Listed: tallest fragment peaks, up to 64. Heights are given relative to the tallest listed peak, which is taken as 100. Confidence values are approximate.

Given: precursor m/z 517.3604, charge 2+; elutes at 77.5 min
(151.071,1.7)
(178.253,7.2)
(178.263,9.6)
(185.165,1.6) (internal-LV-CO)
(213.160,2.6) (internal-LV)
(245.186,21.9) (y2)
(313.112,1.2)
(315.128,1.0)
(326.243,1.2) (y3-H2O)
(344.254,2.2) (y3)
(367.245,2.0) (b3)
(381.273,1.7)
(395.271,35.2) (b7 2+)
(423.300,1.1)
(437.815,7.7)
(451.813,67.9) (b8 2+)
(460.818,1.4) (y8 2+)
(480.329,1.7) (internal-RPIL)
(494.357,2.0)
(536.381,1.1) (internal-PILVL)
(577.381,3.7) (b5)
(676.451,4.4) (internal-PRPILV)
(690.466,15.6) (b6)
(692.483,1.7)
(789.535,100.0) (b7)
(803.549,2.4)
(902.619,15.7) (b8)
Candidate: IPRPILVLL (98%)
PTMs: none
Molecular formula: C51H92N12O10
Error: +0.3 ppm
Bond coverage: 6 of 8
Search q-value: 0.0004
Observed mass: 1032.706 Da
Residues the ladder does not order: P2-R3, P4-I5

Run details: Source organism: Homo sapiens. Sample conditions: material: brain tumor tissue; clinical group: medulloblastoma; extract: HLA class I immunoprecipitation (W6/32). The peptides were analyzed without enzymatic digestion. The peptide ions were fragmented by CID; the mass spectrometer was Orbitrap Fusion Lumos.